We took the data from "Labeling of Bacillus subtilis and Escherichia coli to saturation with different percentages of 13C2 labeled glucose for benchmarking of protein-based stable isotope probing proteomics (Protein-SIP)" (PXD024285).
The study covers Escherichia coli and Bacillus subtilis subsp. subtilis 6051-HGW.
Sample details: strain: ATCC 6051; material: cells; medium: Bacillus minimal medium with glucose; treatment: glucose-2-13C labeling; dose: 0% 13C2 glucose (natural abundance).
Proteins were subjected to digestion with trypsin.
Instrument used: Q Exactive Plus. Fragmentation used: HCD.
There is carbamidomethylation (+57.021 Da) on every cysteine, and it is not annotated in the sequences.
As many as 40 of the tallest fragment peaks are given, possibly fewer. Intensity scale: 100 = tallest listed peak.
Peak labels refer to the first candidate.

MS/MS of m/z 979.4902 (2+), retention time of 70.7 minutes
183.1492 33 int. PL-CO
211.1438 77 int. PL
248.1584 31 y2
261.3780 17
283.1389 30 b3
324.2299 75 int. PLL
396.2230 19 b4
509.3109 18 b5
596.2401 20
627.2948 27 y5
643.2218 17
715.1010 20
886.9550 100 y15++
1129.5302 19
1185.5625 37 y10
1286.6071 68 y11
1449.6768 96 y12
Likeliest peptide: NAPLLYTN(deam)SDKLSYETK, 80%
Precursor neutral mass: 1956.966 Da